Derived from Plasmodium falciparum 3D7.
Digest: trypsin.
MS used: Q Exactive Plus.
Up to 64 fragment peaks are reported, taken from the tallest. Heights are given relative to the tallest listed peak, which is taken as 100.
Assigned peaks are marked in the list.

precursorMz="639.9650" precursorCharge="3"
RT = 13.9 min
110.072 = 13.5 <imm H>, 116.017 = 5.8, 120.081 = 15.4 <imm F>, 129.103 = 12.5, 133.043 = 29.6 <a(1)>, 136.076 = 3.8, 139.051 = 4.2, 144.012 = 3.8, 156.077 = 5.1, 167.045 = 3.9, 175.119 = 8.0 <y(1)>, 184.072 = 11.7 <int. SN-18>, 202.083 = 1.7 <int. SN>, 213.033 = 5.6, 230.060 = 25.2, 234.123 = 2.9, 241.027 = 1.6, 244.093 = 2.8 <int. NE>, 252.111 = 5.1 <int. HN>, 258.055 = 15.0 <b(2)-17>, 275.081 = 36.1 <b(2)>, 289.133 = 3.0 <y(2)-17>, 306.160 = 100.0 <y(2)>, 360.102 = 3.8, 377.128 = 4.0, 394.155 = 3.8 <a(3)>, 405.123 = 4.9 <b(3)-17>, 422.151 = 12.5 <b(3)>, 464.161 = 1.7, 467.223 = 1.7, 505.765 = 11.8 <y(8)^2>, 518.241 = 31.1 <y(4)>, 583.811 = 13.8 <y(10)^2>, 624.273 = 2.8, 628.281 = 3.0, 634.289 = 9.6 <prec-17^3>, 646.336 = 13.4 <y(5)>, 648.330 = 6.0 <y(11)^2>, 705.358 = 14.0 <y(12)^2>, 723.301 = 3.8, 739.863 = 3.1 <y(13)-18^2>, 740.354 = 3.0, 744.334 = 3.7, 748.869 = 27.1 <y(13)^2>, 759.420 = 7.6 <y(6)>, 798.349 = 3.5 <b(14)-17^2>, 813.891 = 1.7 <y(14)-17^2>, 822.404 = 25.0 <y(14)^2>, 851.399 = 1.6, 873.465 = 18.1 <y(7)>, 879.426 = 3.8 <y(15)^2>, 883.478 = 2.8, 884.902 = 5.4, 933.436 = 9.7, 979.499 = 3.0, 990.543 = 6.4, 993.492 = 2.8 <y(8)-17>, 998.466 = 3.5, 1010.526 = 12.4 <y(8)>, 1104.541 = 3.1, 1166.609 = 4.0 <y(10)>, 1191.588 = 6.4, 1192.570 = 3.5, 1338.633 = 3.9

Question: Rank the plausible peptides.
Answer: C[Carbamidomethyl]NFSNEGVHNLKPDMR
Posterior probability: 99%
Close rivals: -

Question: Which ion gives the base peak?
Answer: The peak at m/z 306.160 is the ion y(2), which here means the last 2 residues (MR), charge 1+.

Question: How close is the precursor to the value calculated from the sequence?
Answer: Calculation gives m/z 639.9613, hence an error of +5.7 ppm.